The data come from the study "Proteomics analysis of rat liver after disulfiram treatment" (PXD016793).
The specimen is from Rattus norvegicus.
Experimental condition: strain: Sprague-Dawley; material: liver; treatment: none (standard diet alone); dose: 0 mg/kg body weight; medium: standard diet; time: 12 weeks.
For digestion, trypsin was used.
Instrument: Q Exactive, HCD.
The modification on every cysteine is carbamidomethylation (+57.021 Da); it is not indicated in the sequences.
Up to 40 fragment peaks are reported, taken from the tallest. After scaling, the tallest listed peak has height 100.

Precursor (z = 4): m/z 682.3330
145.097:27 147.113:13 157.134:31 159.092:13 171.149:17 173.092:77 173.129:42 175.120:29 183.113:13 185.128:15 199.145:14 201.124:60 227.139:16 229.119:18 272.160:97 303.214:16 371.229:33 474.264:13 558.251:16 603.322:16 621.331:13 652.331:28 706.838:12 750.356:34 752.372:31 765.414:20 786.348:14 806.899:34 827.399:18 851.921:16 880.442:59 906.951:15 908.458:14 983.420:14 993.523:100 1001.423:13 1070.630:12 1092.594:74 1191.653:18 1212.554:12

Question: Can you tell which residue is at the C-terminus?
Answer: Residue: arginine (R).

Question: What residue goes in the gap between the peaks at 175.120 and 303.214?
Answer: The residue matching the gap of 128.094 is lysine (K), residue mass 128.095.

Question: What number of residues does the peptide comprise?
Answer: Number of residues: 24.

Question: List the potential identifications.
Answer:
- ALGSNDPMQSILSSLEQQHEEEKR (99%)

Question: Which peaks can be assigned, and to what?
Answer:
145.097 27 unassigned
147.113 13 unassigned
157.134 31 a2
159.092 13 unassigned
171.149 17 unassigned
173.092 77 unassigned
173.129 42 unassigned
175.120 29 y1
183.113 13 unassigned
185.128 15 b2
199.145 14 unassigned
201.124 60 unassigned
227.139 16 unassigned
229.119 18 unassigned
272.160 97 unassigned
303.214 16 y2
371.229 33 unassigned
474.264 13 unassigned
558.251 16 b6
603.322 16 unassigned
621.331 13 unassigned
652.331 28 unassigned
706.838 12 y11++
750.356 34 y12++
752.372 31 unassigned
765.414 20 unassigned
786.348 14 b8
806.899 34 y13++
827.399 18 y6
851.921 16 unassigned
880.442 59 unassigned
906.951 15 y15++
908.458 14 unassigned
983.420 14 b10-H2O
993.523 100 unassigned
1001.423 13 b10
1070.630 12 unassigned
1092.594 74 unassigned
1191.653 18 unassigned
1212.554 12 y9
Probably mixed in: TAVVIDLGEAFTK [z=2] - y1 147.113, b2 173.092, b3 272.160, b4 371.229, y6 652.331, y7 765.414, y8 880.442, y9 993.523, y10 1092.594, y11 1191.653